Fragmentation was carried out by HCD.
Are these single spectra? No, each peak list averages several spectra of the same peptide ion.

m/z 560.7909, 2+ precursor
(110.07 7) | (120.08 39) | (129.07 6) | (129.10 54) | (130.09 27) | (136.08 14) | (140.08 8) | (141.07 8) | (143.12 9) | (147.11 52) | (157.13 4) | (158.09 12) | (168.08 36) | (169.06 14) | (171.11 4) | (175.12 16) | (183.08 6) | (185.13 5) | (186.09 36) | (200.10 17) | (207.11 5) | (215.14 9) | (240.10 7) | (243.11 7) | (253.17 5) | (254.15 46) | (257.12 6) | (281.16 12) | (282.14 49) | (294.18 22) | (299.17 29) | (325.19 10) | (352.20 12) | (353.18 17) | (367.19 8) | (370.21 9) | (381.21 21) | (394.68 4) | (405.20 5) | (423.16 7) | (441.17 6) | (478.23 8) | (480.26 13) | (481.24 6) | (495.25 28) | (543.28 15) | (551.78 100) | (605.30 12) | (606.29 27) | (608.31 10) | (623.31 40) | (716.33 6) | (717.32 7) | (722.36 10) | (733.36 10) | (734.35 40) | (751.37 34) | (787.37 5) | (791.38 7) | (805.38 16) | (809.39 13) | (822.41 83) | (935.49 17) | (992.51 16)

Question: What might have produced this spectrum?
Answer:
1. QGIAQQNSFK (0.99)

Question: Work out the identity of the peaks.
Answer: 551.78 [precursor-H2O²⁺] | 822.41 [y7] | 129.10 [y1-H2O] | 147.11 [y1] | 282.14 [b3-NH3] | 734.35 [y6-NH3] | 623.31 [y5] | 120.08 [F immonium] | 168.08 [b2-H2O] | 186.09 [b2] | 751.37 [y6] | 299.17 [b3] | 495.25 [y4] | 130.09 [y1-NH3] | 606.29 [y5-NH3] | 294.18 [y2] | 381.21 [y3] | 200.10 [internal AQ] | 353.18 [b4-NH3] | 935.49 [y8] | 805.38 [y7-NH3] | 992.51 [y9] | 169.06 [b2-NH3] | 809.39 [b8-H2O] | 480.26 [b5-H2O] | 281.16 [b3-H2O] | 352.20 [b4-H2O] | 605.30 [y5-H2O] | 158.09 [a2] | 608.31 [b6-H2O] | 733.36 [y6-H2O] | 722.36 [b7-H2O] | 370.21 [b4] | 143.12 [internal GI-CO] | 367.19 [y6-H2O²⁺] | 478.23 [y4-NH3] | 243.11 [internal QN] | 481.24 [b5-NH3] | 257.12 [internal QQ] | 185.13 [internal IA] | 157.13 [internal IA-CO] | 171.11 [internal GI]

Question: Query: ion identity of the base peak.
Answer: The peak at m/z 551.78 comes from precursor-H2O²⁺, that is, the whole peptide after loss of water.